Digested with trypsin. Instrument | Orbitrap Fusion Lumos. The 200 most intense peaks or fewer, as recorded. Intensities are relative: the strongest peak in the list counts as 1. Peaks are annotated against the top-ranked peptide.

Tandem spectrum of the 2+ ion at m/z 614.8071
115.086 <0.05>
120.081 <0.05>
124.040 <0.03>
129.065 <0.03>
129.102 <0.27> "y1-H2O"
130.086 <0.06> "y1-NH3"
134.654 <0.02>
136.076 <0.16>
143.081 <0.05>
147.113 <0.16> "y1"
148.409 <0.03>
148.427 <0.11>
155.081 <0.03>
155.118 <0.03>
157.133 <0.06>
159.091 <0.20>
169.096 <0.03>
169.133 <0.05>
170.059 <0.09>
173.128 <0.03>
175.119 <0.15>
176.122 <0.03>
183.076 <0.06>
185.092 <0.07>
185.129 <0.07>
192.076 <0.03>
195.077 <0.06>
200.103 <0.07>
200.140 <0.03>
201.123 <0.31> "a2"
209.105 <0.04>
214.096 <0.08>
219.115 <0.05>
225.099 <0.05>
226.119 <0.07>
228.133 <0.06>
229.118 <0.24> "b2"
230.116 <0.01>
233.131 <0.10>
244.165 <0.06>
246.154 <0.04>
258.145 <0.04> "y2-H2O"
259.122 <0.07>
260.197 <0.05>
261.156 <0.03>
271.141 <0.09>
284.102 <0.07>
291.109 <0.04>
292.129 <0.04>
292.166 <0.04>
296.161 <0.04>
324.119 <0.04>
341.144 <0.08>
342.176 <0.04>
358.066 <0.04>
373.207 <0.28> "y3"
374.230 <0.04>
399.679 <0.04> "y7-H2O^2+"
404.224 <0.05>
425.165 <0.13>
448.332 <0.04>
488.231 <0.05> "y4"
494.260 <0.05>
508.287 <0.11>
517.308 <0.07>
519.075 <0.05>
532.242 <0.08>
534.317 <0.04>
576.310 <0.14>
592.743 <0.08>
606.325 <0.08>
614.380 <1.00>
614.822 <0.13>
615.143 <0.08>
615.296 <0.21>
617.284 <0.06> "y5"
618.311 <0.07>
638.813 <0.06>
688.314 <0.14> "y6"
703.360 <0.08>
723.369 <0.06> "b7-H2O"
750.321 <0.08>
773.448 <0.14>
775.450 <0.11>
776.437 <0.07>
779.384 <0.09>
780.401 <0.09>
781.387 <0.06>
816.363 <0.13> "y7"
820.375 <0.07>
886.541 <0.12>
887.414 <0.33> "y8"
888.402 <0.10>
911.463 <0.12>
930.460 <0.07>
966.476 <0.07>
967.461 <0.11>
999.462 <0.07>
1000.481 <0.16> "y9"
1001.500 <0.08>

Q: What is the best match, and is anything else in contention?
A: {"DIIAQAEDPEK": "99%"}
Further peaks fit a co-eluting peptide: AAQALAVNISAAK, charge 2, m/z 614.36; its peaks: 143.081 is b2, 271.141 is b3, 342.176 is b4, 773.448 is y8, 886.541 is y9